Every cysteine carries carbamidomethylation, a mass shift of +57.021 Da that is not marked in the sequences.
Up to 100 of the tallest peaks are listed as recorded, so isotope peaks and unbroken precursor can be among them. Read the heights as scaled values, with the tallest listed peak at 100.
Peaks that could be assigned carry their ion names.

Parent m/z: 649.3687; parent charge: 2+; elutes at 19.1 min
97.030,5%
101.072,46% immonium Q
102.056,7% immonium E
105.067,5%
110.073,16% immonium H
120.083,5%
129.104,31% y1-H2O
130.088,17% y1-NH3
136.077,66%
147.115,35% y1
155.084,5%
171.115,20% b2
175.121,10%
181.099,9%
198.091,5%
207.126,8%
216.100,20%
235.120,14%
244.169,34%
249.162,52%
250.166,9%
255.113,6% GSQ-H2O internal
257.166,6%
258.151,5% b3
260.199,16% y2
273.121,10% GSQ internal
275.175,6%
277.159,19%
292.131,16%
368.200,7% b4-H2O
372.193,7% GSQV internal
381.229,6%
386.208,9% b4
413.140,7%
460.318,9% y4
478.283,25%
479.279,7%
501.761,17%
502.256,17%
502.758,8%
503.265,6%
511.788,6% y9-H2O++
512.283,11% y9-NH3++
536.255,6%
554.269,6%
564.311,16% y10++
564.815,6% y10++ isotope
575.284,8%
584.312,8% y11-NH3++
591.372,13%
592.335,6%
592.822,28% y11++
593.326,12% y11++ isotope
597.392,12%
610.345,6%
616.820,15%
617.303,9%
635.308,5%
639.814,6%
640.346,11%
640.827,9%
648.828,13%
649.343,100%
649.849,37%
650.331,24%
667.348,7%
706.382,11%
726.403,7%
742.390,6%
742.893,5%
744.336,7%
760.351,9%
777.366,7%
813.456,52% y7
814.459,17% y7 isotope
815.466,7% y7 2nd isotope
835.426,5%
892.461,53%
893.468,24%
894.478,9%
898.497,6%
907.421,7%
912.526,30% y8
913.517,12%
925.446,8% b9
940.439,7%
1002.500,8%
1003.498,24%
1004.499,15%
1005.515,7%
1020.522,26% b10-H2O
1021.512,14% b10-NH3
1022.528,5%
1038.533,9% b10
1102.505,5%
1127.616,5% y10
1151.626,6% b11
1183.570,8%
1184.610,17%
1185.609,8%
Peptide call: IGSQVSEHSIIK
Conf.: 99%
Elemental formula: C56H96N16O19
Theoretical neutral mass: 1296.7038 Da
Mass error: +14.7 ppm
Matched intensity: 34%
Protein's organism: Homo sapiens
Observed mass: 1296.723 Da
Residues the ladder does not order: S6-H8

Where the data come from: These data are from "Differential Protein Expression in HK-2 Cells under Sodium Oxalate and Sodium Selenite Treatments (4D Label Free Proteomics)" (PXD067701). Sample origin: Homo sapiens. Experimental condition: strain: HK-2; material: cells. Digestion of the proteins employed trypsin. Acquired on Q Exactive with HCD.